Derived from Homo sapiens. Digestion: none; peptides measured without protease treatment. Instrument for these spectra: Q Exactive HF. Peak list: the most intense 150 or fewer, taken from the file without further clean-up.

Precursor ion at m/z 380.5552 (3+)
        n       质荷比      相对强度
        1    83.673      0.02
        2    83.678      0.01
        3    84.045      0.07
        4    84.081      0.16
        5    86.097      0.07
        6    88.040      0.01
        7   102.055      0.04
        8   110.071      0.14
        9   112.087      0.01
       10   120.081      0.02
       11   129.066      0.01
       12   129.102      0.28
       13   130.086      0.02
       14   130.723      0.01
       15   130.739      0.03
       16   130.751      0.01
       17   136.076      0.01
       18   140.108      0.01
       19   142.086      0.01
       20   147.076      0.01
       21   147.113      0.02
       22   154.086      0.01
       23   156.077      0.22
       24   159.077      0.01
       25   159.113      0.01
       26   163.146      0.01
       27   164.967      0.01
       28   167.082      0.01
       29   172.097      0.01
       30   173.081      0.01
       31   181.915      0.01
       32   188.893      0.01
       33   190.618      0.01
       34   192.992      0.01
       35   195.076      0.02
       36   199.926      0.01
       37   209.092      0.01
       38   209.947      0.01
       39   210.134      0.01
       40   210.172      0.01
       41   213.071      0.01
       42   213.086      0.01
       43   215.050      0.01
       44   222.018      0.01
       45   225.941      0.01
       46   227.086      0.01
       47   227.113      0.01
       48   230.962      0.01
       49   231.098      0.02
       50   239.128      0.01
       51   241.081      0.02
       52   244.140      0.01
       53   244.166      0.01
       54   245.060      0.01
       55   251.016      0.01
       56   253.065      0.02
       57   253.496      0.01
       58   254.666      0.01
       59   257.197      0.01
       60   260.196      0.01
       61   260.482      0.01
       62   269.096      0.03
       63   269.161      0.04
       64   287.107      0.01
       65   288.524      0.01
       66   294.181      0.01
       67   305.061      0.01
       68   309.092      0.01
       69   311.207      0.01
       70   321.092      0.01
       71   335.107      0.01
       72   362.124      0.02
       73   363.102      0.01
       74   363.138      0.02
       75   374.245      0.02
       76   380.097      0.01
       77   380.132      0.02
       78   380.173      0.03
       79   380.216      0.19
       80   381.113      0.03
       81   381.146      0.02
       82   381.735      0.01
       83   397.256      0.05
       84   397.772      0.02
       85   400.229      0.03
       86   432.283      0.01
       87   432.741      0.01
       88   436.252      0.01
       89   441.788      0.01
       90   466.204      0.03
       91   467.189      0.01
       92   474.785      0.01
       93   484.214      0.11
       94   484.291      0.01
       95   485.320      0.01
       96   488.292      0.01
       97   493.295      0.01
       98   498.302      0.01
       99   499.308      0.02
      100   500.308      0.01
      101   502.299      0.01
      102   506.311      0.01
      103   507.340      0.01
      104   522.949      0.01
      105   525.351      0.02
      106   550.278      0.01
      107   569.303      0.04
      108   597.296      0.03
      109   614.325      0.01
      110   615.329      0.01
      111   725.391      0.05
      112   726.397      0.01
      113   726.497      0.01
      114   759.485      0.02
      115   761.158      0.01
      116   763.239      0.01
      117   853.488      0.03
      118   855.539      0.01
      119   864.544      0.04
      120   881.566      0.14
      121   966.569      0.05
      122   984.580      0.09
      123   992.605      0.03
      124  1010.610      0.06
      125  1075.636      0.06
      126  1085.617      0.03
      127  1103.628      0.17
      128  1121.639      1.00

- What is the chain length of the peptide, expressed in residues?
  Length: 9 residues.

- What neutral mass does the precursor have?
  M = (m/z − 1.00728) × 3 = 1138.644 Da.

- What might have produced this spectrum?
  EESRIKKLH [confident, 99%]

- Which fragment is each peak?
  156.08 (y1+), 269.16 (y2+), 397.26 (y3+), 525.35 (y4+), 397.77 (y6++), 881.57 (y7+), 1010.61 (y8+), 436.25 (b7++), 984.58 (b8+), 190.62 (y3-NH3++), 507.34 (y4-H2O+), 254.67 (y4-NH3++), 311.21 (y5-NH3++), 864.54 (y7-NH3+), 432.28 (y7-H2O++), 992.61 (y8-H2O+), 241.08 (b2-H2O+), 484.21 (b4-H2O+), 597.30 (b5-H2O+), 725.39 (b6-H2O+), 853.49 (b7-H2O+), 966.57 (b8-H2O+), 102.06 (a1+), 231.10 (a2+), 485.32 (internal SRIK), 84.05 (E-H2O immonium), 84.08 (K-NH3 immonium), 86.10 (L/I immonium), 110.07 (H immonium), 112.09 (R-NH3 immonium), 726.40 (b6-H2O+ 13C)

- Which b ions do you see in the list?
  b7 and b8.

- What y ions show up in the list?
  y1, y2, y3, y4, y6, y7 and y8.

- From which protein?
  Choline kinase alpha (CHKA, P35790), residues 267 to 275.